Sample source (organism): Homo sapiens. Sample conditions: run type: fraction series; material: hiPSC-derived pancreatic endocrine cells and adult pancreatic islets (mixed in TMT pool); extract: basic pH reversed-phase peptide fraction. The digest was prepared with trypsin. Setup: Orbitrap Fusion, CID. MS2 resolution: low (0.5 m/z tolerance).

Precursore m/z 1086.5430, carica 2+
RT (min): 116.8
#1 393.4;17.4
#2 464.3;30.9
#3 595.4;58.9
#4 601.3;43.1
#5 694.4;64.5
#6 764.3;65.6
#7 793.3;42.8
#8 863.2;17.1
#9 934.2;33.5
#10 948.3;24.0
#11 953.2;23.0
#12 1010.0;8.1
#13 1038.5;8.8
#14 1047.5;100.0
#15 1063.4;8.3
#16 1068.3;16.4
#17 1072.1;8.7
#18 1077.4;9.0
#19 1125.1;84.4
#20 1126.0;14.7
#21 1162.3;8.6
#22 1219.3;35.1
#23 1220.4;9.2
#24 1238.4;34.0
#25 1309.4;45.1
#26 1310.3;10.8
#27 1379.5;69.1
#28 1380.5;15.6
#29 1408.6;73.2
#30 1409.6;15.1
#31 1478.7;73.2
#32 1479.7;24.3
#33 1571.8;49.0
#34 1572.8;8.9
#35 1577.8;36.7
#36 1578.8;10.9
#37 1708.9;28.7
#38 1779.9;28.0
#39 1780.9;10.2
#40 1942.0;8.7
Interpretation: (tmt)-YAMVVC(cam)GDIAVYPSGNAR
Confidence in the match: near certain
PTMs: a TMT 6/10/11-plex tag on the N-terminus and carbamidomethylation on C6 | Chemical formula: C92[13C]4H151N24[15N]O28S2 | Monoisotopic mass: 2171.0706 Da | Bonds covered: 12 of 17 | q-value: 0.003 | Protein: Hydroxymethylglutaryl-CoA synthase, mitochondrial (HMGCS2, P54868) | Position in protein: 189-206 | Observed mass: 2171.071 Da | Order not shown by the fragments: P13-R18
Marked peaks:
#1 393.4;17.4 b1+
#2 464.3;30.9 b2+
#3 595.4;58.9 b3+
#4 601.3;43.1 y6+
#5 694.4;64.5 b4+
#6 764.3;65.6 y7+
#7 793.3;42.8 b5+
#8 863.2;17.1 y8+
#9 934.2;33.5 y9+
#10 948.3;24.0 none
#11 953.2;23.0 b6+
#12 1010.0;8.1 none
#13 1038.5;8.8 none
#14 1047.5;100.0 y10+
#15 1063.4;8.3 none
#16 1068.3;16.4 none
#17 1072.1;8.7 none
#18 1077.4;9.0 p-H2O++
#19 1125.1;84.4 none
#20 1126.0;14.7 none
#21 1162.3;8.6 y11+
#22 1219.3;35.1 y12+
#23 1220.4;9.2 y12+ M+1
#24 1238.4;34.0 b9+
#25 1309.4;45.1 b10+
#26 1310.3;10.8 b10+ M+1
#27 1379.5;69.1 y13+
#28 1380.5;15.6 y13+ M+1
#29 1408.6;73.2 b11+
#30 1409.6;15.1 b11+ M+1
#31 1478.7;73.2 y14+
#32 1479.7;24.3 y14+ M+1
#33 1571.8;49.0 b12+
#34 1572.8;8.9 b12+ M+1
#35 1577.8;36.7 y15+
#36 1578.8;10.9 y15+ M+1
#37 1708.9;28.7 y16+
#38 1779.9;28.0 y17+
#39 1780.9;10.2 y17+ M+1
#40 1942.0;8.7 none